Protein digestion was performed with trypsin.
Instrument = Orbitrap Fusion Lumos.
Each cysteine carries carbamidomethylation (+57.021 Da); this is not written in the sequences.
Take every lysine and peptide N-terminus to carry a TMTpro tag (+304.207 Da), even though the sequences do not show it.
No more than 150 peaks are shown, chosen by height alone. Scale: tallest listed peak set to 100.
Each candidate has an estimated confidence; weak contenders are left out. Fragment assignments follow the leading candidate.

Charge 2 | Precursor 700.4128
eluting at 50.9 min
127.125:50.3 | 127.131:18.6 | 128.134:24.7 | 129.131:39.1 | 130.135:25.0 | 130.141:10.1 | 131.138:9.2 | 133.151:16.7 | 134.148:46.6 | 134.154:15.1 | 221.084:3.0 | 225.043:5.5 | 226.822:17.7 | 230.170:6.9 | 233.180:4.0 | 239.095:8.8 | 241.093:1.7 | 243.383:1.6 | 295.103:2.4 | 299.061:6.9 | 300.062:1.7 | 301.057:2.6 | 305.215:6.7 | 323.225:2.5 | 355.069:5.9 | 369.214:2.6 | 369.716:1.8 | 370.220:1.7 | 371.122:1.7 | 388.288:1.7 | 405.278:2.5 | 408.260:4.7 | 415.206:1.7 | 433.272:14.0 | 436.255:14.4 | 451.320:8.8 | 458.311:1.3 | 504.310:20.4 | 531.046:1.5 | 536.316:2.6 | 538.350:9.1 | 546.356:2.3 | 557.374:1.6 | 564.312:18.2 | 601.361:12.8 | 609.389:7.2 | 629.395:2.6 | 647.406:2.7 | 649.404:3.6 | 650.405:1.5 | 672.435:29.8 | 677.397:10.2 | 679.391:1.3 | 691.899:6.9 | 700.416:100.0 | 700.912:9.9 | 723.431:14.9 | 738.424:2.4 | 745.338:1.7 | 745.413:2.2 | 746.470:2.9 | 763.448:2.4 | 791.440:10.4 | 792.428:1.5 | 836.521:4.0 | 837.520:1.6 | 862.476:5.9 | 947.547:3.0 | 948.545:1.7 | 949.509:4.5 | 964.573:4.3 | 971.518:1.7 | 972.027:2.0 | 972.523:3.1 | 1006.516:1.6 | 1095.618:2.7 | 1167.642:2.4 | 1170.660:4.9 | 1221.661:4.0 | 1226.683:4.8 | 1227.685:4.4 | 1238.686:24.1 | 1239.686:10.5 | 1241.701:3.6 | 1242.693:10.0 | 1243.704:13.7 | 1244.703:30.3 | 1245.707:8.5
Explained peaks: 451.320 y1 | 538.350 y2 | 609.389 y3 | 723.431 y4 | 836.521 y5 | 964.573 y6 | 436.255 b1 | 564.312 b2 | 677.397 b3 | 791.440 b4 | 862.476 b5 | 949.509 b6 | 947.547 y6-NH3 | 408.260 a1 | 536.316 a2 | 649.404 a3 | 763.448 a4 | 691.899 p-NH3²⁺ | 700.416 p²⁺ | 305.215 tag ion | 127.125 reporter | 127.131 reporter | 128.134 reporter | 129.131 reporter | 130.135 reporter | 130.141 reporter | 131.138 reporter | 133.151 reporter | 134.148 reporter | 134.154 reporter | 650.405 a3 isotope | 700.912 p²⁺ isotope | 837.520 y5 isotope | 948.545 y6-NH3 isotope
Potential peptides:
- MQINASK, probability 99%
Modified residues: only the fixed ones
Molecular formula: C48[13C]14H108N12[15N]4O17S
Theoretical neutral mass: 1398.8150 Da
Explained intensity: 62%
Precursor neutral mass: 1398.811 Da
Stretches of unproven order: none